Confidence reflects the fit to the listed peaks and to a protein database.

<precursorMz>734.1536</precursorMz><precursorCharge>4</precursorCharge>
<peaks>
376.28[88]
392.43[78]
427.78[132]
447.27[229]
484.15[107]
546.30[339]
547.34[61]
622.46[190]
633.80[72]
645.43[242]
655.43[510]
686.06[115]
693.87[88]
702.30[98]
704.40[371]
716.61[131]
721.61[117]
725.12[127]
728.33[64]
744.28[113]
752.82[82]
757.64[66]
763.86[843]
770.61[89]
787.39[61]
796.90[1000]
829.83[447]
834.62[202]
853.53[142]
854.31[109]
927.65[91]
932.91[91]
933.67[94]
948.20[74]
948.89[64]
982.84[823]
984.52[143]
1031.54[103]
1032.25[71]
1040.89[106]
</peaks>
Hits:
1. [+229.1629]-NIDNPAIADIYTEH[+57.0215]AHQVVVAK[+229.1629] (45%)
2. [+229.1629]-NIDNPAIADIYTEHAH[+57.0215]QVVVAK[+229.1629] (25%)
3. none of these (30%)
Peaks accounted for (first sequence):
796.90  b(19)^3
763.86  b(18)^3
829.83  b(20)^3
546.30  y(3)
645.43  y(4)
447.27  y(2)
834.62  y(12)^2
984.52  y(15)^2
853.53  b(21)^3
1040.89  y(16)^2
1031.54  b(16)^2 or y(16)-H2O^2
702.30  y(10)^2
927.65  b(14)^2
376.28  y(1)
752.82  y(11)^2
633.80  b(10)^2
948.89  y(14)^2
547.34  y(3) isotope

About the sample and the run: Sample species: Mus musculus. Protease: trypsin. For these spectra the fragmentation method was CID. Fragment tolerance: 0.5 m/z.